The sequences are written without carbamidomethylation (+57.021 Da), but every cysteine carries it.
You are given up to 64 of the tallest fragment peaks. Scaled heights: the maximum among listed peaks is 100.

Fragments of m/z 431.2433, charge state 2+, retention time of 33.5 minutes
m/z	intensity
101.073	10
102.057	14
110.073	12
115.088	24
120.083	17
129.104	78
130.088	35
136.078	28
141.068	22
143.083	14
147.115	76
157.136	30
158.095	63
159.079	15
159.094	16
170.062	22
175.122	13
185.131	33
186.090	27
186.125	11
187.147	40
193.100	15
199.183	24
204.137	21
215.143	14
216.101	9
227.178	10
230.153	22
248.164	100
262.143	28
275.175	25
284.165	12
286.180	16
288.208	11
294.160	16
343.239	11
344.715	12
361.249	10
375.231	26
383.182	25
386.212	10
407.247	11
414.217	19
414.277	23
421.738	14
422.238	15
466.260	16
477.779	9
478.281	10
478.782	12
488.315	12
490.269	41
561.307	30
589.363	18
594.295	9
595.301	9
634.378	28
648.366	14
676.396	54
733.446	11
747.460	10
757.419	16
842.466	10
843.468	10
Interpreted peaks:
ion	m/z
y(1)-H2O+	129.104
y(1)-NH3+	130.088
y(1)+	147.115
a(2)+	158.095
b(2)+	186.090
y(2)+	262.143
y(5)-H2O++	286.180
y(3)+	375.231
precursor-H2O++	422.238
y(4)+	488.315
y(5)+	589.363
y(6)+	676.396
Suggested sequence: NASTLLDK [secure, 99%]
Mods: none
Molecular formula: C36H64N10O14
Calculated monoisotopic mass: 860.4603 Da
Mass error: +13.6 ppm
Explained intensity: 32%
Backbone bonds with an ion: 6 of 7
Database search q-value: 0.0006
Observed mass: 860.472 Da
Order not shown by the fragments: N1-A2
Another precursor seems to contribute: VGHIINVASQAGK/3 at m/z 431.92, with y(2)+ 204.137, y(3)+ 275.175, b(3)+ 294.160, b(4)+ 407.247, y(5)+ 490.269, y(6)+ 561.307, b(6)+ 634.378, b(7)+ 733.446

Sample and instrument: Proteins were proteolysed with trypsin. Instrument: Q Exactive HF-X (fragmentation by HCD).